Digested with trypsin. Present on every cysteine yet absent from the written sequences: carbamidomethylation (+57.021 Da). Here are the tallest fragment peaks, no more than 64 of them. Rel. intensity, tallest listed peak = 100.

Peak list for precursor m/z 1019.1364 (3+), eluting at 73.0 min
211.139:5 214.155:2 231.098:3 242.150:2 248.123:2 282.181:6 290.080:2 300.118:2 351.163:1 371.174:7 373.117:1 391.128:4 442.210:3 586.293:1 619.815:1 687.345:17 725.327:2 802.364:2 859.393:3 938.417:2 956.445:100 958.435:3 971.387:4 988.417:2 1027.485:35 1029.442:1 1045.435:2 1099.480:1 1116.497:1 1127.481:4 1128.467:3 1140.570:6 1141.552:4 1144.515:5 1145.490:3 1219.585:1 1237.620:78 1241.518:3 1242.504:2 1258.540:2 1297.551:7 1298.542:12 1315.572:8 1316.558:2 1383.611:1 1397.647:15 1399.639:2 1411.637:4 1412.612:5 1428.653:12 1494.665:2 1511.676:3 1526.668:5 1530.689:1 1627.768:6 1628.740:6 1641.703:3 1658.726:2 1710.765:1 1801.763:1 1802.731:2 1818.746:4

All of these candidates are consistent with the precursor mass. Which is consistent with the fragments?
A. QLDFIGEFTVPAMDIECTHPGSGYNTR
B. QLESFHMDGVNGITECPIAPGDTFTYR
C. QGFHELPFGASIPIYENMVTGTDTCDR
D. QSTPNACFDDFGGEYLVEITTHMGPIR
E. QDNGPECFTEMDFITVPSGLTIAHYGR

Selected: B, QLESFHMDGVNGITECPIAPGDTFTYR.

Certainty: 0.99
Fragment annotation: [(214.155, "a2"), (231.098, "int TE"), (242.150, "b2"), (282.181, "int PIA"), (290.080, "int EC"), (371.174, "int CPI"), (373.117, "int TEC-H2O"), (391.128, "int TEC"), (442.210, "int CPIA"), (586.293, "y4"), (687.345, "y5"), (725.327, "b6-NH3"), (802.364, "y6"), (859.393, "y7"), (956.445, "y8"), (958.435, "b17^2"), (971.387, "b8-NH3"), (988.417, "b8"), (1027.485, "y9"), (1045.435, "b9"), (1127.481, "b10-NH3"), (1140.570, "y10"), (1144.515, "b10"), (1237.620, "y11"), (1241.518, "b11-NH3"), (1258.540, "b11"), (1297.551, "b12-H2O"), (1298.542, "b12-NH3"), (1315.572, "b12"), (1397.647, "y12"), (1411.637, "b13-NH3"), (1428.653, "b13"), (1511.676, "b14-H2O"), (1526.668, "y13"), (1627.768, "y14"), (1641.703, "b15-NH3"), (1658.726, "b15"), (1801.763, "b16-NH3"), (1818.746, "b16")]